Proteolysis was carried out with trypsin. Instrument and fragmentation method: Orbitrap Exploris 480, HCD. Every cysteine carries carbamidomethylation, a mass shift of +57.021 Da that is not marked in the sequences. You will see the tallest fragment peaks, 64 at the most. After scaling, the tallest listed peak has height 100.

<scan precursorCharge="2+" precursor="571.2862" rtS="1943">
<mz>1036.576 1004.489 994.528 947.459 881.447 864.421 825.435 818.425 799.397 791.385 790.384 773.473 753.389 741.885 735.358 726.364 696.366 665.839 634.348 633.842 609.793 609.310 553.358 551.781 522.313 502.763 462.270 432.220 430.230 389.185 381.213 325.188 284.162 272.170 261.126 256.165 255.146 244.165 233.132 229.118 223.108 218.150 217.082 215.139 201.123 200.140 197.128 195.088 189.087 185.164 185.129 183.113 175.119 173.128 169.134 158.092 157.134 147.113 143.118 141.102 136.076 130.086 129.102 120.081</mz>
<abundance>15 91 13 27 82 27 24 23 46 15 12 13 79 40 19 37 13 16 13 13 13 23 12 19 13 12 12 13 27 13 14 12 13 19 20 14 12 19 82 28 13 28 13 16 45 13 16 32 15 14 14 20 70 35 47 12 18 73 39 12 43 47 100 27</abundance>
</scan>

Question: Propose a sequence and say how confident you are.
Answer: M(+15.99)LQGSFSSIR
ID confidence: firm, 99%

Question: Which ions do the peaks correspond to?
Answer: F immonium = 120.08, y1-17 = 158.09, y1 = 175.12, b2-64 = 197.13, a2 = 233.13, b2 = 261.13, b3-64 = 325.19, b3 = 389.19, y8-18(2+) = 432.22, y4 = 462.27, y6 = 696.37, y7 = 753.39, y8-17 = 864.42, y8 = 881.45, y9 = 994.53

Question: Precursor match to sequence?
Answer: Expected m/z 571.2871; deviation -1.7 ppm.